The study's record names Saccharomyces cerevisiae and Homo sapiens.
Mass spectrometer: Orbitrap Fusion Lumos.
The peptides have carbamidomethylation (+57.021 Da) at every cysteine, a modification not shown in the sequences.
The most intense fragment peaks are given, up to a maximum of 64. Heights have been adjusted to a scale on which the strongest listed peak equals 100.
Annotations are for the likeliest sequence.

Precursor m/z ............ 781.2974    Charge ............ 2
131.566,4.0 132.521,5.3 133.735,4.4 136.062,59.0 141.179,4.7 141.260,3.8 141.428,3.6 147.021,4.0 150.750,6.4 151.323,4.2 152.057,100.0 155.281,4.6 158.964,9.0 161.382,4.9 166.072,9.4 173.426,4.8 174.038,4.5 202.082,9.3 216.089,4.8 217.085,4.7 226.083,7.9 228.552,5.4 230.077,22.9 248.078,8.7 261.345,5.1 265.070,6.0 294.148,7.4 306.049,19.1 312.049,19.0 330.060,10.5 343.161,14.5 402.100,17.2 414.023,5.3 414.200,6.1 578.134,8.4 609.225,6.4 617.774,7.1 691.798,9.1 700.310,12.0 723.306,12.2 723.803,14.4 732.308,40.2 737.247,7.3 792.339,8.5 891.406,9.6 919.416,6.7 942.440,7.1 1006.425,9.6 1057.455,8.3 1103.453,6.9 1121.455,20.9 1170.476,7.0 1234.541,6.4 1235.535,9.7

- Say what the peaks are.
  294.148 [y2] | 723.306 [y5] | 230.077 [b2] | 343.161 [b3] | 792.339 [y6-H3PO4] | 891.406 [y7-H3PO4] | 1006.425 [y8-H3PO4] | 1121.455 [y9-H3PO4] | 1234.541 [y10-H3PO4] | 617.774 [y10-H3PO4^2] | 1170.476 [b10-H3PO4] | 202.082 [a2] | 732.308 [precursor-H3PO4^2] | 1235.535 [y10-H3PO4 iso1]

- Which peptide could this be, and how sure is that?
  NDLDDVS[+79.9663]HYEM[+15.9949]K
Reliability: 0.99

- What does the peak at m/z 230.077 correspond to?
  Assignment for m/z 230.077: b2, i.e. the first 2 residues (ND), charge 1+.